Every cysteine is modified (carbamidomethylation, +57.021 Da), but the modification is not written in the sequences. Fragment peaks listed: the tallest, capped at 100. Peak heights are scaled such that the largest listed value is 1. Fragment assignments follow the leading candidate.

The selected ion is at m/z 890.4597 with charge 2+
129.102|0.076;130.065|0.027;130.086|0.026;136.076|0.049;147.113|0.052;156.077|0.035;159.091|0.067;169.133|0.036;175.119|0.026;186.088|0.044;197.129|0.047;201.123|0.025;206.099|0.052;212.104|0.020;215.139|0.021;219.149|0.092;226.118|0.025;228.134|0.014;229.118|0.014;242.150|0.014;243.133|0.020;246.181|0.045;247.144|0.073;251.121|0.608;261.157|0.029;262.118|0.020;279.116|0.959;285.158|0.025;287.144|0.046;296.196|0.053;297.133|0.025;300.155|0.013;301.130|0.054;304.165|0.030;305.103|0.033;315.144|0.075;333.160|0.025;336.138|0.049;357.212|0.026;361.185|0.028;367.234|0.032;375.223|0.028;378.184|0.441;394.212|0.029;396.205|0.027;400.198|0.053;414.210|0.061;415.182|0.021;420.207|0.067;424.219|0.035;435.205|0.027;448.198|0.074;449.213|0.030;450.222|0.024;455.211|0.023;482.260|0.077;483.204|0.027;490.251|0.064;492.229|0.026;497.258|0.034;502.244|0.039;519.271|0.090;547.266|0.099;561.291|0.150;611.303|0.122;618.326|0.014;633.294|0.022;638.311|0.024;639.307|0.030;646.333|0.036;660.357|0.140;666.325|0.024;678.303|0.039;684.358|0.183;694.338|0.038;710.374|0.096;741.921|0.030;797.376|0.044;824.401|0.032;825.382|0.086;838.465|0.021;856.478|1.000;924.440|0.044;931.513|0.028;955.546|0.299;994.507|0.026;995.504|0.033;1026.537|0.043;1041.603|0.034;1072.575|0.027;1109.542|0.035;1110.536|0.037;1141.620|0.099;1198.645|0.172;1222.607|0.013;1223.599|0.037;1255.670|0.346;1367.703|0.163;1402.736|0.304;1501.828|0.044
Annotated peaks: y1 (147.113); y2 (246.181); y3 (375.223); y4 (490.251); y5 (561.291); y6 (660.357); y8 (856.478); y9 (955.546); y10 (1141.620); y11 (1198.645); y12 (1255.670); y13 (1402.736); b2 (279.116); b3 (378.184); b7 (825.382); b8 (924.440); y1-18 (129.102); y1-17 (130.086); y3-18 (357.212); y8-18 (838.465); a2 (251.121); a7 (797.376); int(VP-28) (169.133); int(VP) (197.129); int(EV-28) (201.123); int(FV-28) (219.149); int(EV) (229.118); int(FV) (247.144); int(FGG) (262.118); int(VPV) (296.196); int(GGW) (301.130); int(VFG) (304.165); int(VFGG) (361.185); int(PVVA) (367.234); int(FVF) (394.212); int(GGWV) (400.198); int(VADE) (415.182); int(FGGW) (448.198); int(PVVAD) (482.260); int(PVVADE) (611.303); imm(W) (159.091)
Shortlist:
#1 MFVFGGWVPVVADEVK (confident)
Mass error: -1.0 ppm
Matched intensity: 72%
Backbone bonds with an ion: 13 of 15
Organism: Psylliodes chrysocephalus
Order taken from the database: M1-F2, P9-V10

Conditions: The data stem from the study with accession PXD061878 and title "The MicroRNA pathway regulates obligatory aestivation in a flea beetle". Sample organism: Psylliodes chrysocephalus. Sample conditions: material: whole body, adult females (pool of 4). Protease for the digest: trypsin. Tandem mass spectra were obtained on Q Exactive by means of HCD fragmentation.